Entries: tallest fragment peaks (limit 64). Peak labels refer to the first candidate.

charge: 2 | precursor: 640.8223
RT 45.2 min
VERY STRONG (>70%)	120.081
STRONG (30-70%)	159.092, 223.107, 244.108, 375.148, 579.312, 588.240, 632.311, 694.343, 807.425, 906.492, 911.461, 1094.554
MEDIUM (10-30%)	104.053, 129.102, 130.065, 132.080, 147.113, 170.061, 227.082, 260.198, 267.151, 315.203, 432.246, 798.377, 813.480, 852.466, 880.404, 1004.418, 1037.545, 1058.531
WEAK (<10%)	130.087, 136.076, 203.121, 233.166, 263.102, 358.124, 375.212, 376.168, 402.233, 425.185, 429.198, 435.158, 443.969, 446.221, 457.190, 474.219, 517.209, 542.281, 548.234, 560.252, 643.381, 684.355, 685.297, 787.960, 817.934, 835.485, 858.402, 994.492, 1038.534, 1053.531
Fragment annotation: 147.113 y1+ +K; 260.198 y2+ +L; 432.246 y4+ +GD; 579.312 y5+ +F; 694.343 y6+ +D; 807.425 y7+ +I; 906.492 y8+ +V; 1037.545 y9+ +M; 1094.554 y10+ +G; 244.108 b2+ +WG; 375.148 b3+ +M; 474.219 b4+ +V; 129.102 y1-H2O+; 130.087 y1-NH3+; 446.221 a4+; 632.311 prec-NH3++; 263.102 int. DF; 104.053 M immonium; 120.081 F immonium; 159.092 W immonium
Best match: WGMVIDFGDLK (0.99)
Mods: none
Monoisotopic mass: 1279.6271 Da
Precursor error: +2.3 ppm
Bonds covered: 9 of 10
Protein: 6-carboxy-5,6,7,8-tetrahydropterin synthase (Celly_1203, F0RG65)
Protein positions: 52-62
Stretches of unproven order: G8-D9

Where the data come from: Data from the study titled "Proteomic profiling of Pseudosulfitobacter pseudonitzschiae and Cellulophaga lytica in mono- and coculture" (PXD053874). The study's record names Cellulophaga lytica and Pseudosulfitobacter pseudonitzschiae. Experimental condition: material: cells from agar colonies; medium: RMAR agar (1.2% agar). Proteolysis: trypsin. The instrument in this experiment was Orbitrap Exploris 480; ions were fragmented by HCD.